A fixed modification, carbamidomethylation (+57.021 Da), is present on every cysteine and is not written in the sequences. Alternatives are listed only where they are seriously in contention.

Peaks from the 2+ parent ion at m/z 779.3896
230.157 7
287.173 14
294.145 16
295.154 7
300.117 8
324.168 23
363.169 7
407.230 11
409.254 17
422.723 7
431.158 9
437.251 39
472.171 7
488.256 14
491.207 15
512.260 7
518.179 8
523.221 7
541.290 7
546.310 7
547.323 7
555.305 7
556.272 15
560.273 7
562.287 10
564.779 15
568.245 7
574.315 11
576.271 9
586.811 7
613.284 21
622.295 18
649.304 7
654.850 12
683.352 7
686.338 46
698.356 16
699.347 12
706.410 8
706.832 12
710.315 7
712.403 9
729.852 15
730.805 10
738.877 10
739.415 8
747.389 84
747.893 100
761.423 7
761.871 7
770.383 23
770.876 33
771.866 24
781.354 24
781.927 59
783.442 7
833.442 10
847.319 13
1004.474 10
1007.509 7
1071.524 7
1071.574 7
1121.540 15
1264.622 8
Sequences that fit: {"VSHIHSVEDFIM[Oxidation]K": 0.99}
PTMs: oxidation on M12 | Calculated monoisotopic mass: 1556.7657 Da | Mass error: -0.7 ppm
Annotated peaks: [(294.145, "y2"), (324.168, "b3"), (407.230, "y3"), (409.254, "a4"), (437.251, "b4"), (523.221, "DFIM[Oxidation] internal"), (546.310, "a5"), (574.315, "b5"), (576.271, "b10^2"), (686.338, "y11^2"), (729.852, "y12^2"), (747.389, "prec-64^2"), (747.893, "prec-64^2 isotope"), (770.383, "prec-18^2"), (770.876, "prec-17^2"), (781.354, "y6-17"), (1004.474, "b9"), (1121.540, "y9"), (1264.622, "b11")]

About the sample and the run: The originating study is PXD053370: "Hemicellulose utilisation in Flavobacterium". The sample originates from Flavobacterium sp. F52. Conditions of this sample: strain: DSM2064 (UW101); material: whole cells; medium: minimal A medium with xyloglucan. Digested with trypsin. The instrument used was Orbitrap Fusion.